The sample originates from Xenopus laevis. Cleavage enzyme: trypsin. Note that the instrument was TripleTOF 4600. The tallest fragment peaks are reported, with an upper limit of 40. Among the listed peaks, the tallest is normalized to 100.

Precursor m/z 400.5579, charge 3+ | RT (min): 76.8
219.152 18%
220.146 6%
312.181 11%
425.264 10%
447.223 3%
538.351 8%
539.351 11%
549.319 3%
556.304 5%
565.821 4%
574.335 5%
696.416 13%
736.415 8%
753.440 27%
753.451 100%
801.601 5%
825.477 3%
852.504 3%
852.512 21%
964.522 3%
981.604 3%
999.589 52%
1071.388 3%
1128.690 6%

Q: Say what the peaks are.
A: 999.589 y9 | 753.440 y7 | 696.416 y6 | 312.181 y2 | 425.264 y3 | 538.351 y4 | 736.415 y7-17 | 556.304 y10-17(2+) | 447.223 b4 | 852.504 y8

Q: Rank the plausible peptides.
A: AEFVGSALLHR, almost certain, 99%

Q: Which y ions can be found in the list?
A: y2, y3, y4, y6, y7, y8 and y9.

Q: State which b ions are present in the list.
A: b4.

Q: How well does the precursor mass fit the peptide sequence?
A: Referenced to the computed m/z of 400.5559, the error is +5.0 ppm.

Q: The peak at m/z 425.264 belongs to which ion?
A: The ion at m/z 425.264 is y3, corresponding to the last 3 residues (LHR), charge 1+.